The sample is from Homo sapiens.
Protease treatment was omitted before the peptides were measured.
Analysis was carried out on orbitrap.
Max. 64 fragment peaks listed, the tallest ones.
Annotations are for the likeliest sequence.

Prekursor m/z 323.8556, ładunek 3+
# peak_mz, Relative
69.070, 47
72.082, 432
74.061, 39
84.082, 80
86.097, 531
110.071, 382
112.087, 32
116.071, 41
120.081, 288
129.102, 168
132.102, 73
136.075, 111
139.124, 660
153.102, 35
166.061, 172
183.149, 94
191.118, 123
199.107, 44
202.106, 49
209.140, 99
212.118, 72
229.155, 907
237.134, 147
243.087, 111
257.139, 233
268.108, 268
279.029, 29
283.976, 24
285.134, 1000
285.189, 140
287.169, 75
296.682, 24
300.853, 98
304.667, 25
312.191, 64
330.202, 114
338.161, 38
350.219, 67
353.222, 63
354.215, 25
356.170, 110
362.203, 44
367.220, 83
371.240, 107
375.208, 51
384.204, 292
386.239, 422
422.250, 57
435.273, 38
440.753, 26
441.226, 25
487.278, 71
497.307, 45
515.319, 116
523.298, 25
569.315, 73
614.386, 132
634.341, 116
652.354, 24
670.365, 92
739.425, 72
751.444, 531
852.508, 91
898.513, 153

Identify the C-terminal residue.
Leucine or isoleucine, i.e. L/I.

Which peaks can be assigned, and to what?
72.082 imm(V) | 74.061 imm(T) | 84.082 imm(K-NH3) | 86.097 imm(L/I) | 110.071 imm(H) | 120.081 imm(F) | 132.102 y1 | 191.118 a2 | 199.107 int(TP) | 209.140 int(HV-CO) | 229.155 y2 | 237.134 int(HV) | 257.139 int(FH-CO) | 285.134 int(FH) | 287.169 int(GKT) | 312.191 y3-H2O | 330.202 y3 | 338.161 b3-H2O | 356.170 b3 | 362.203 b7-H2O++ | 367.220 y7-H2O++ | 384.204 int(FHV) | 386.239 int(VGKT) | 422.250 int(HVGK) | 440.753 y8-H2O++ | 441.226 int(FHVG) | 497.307 y5-H2O | 515.319 y5 | 614.386 y6 | 751.444 y7 | 898.513 y8

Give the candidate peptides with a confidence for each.
AFHVGKTPI
Match confidence: very high, 99%

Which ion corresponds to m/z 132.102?
That's y1 at m/z 132.102, in other words the last residue (I), charge 1+.

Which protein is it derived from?
Alpha-2-HS-glycoprotein (AHSG, P12763, Bos taurus), residues 328 to 336.